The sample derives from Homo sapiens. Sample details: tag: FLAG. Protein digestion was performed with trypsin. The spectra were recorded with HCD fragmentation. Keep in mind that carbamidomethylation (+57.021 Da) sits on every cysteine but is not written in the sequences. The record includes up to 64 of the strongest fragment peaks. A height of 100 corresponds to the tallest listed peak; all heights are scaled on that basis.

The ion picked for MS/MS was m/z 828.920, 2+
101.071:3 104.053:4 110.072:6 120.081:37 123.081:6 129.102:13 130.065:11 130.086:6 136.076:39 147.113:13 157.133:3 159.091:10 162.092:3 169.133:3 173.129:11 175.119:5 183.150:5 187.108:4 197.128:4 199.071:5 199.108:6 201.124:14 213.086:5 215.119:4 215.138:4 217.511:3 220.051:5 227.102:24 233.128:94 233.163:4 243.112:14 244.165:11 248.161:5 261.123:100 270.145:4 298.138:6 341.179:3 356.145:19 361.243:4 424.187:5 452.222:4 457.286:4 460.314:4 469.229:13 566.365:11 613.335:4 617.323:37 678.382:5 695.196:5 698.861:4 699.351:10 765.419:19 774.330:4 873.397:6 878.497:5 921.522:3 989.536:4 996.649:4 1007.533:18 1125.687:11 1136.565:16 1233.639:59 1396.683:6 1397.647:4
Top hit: (ac)-AFYPEEISSMVLTK - 90%
Elemental formula: C76H117N15O24S
Theoretical neutral mass: 1655.8117 Da
Backbone bonds with an ion: 10 of 13
Explained peaks:
101.071 3 ?
104.053 4 imm M
110.072 6 ?
120.081 37 imm F
123.081 6 ?
129.102 13 y1-H2O
130.065 11 ?
130.086 6 y1-NH3
136.076 39 imm Y
147.113 13 y1
157.133 3 ?
159.091 10 ?
162.092 3 ?
169.133 3 ?
173.129 11 internal IS-CO
175.119 5 ?
183.150 5 ?
187.108 4 ?
197.128 4 internal LT-H2O
199.071 5 ?
199.108 6 internal PE-CO
201.124 14 internal IS
213.086 5 ?
215.119 4 ?
215.138 4 internal LT
217.511 3 ?
220.051 5 ?
227.102 24 internal PE
233.128 94 a2
233.163 4 ?
243.112 14 b2-H2O
244.165 11 ?
248.161 5 y2
261.123 100 b2
270.145 4 ?
298.138 6 ?
341.179 3 ?
356.145 19 internal PEE
361.243 4 y3
424.187 5 b3
452.222 4 ?
457.286 4 ?
460.314 4 y4
469.229 13 internal PEEI
566.365 11 ?
613.335 4 ?
617.323 37 y11²⁺
678.382 5 y6
695.196 5 ?
698.861 4 y12²⁺
699.351 10 ?
765.419 19 y7
774.330 4 ?
873.397 6 ?
878.497 5 y8
921.522 3 ?
989.536 4 y9-H2O
996.649 4 ?
1007.533 18 y9
1125.687 11 ?
1136.565 16 ?
1233.639 59 y11
1396.683 6 y12
1397.647 4 ?